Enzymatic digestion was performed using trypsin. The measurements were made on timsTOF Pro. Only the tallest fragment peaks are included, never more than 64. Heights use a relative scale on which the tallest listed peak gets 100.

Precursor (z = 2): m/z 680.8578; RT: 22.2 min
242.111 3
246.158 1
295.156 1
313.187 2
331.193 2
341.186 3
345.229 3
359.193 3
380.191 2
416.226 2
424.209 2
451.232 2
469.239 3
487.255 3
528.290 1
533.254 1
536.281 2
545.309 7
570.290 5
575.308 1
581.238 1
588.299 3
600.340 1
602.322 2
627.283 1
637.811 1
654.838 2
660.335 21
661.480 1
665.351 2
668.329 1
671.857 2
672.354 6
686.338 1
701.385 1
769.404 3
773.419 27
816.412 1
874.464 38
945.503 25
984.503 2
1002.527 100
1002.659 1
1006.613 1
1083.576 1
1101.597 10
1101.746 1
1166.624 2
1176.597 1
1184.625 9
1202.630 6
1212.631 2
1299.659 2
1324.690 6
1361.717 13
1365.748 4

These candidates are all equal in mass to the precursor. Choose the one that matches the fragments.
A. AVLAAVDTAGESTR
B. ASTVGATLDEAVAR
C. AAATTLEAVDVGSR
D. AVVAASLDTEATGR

(B)
Count of matched b and y ions: 0 for A, 15 for B, 1 for C and 0 for D.

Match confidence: 0.99
Interpreted peaks: 242.111 is b3-H2O, 246.158 is y2, 341.186 is b4-H2O, 345.229 is y3, 359.193 is b4, 469.239 is b6-H2O, 487.255 is b6, 545.309 is y5, 570.290 is b7-H2O, 588.299 is b7, 660.335 is y6, 671.857 is precursor-H2O^2, 672.354 is precursor-NH3^2, 701.385 is b8, 773.419 is y7, 816.412 is b9, 874.464 is y8, 945.503 is y9, 984.503 is y10-H2O, 1002.527 is y10, 1083.576 is y11-H2O, 1101.597 is y11, 1184.625 is y12-H2O, 1202.630 is y12